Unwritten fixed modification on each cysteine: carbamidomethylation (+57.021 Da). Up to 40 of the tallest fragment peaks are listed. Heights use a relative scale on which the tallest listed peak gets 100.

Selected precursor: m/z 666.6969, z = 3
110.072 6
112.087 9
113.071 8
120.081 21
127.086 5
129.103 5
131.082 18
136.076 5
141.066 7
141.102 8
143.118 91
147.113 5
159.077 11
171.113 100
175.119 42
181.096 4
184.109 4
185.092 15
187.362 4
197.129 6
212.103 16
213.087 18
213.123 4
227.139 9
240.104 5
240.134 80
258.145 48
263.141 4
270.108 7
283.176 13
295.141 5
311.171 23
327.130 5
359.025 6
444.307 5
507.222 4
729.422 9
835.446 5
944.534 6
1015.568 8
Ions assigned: 175.119 y_1 +R, 444.307 y_3 +LR, 729.422 y_13 2+, 835.446 y_15 2+ +PD, 171.113 b_2 +VA, 258.145 b_3 +S, 944.534 y_7-NH3, 1015.568 y_8-NH3, 240.134 b_3-H2O, 311.171 b_4-H2O, 143.118 a_2, 131.082 internal-AS-CO, 141.066 internal-AS-H2O, 159.077 internal-AS, 185.092 internal-PD-CO, 212.103 internal-GGP, 213.087 internal-PD, 270.108 internal-PDG, 327.130 internal-PDGG, 112.087 imm(R-NH3), 120.081 imm(F)
Proposed peptide: VASAPDGGPTLAQLFELRR, 0.90
Modifications: none
Precursor error: -0.3 ppm
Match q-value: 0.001
Protein match: FadR family transcriptional regulator (H16_A1320, Q0KC11)
Position in protein: 84-102
Taxon: Cupriavidus necator
Neutral mass: 1997.069 Da
Residues the ladder does not order: V1-A2, P5-D6, G7-E16, L17-R18

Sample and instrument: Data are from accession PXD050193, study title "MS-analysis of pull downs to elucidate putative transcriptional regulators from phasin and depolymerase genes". Sample species: Cupriavidus necator H16. The sample: strain: Re2058/pCB113 (derived from H16); material: promoter pull-down eluate from crude protein extract; medium: mineral salts medium with canola oil and urea; treatment: promoter DNA pull-down. The digesting enzyme was trypsin. Source instrument: Q Exactive HF. Processing: isotope clusters collapsed and converted to charge 1; other peaks left as measured.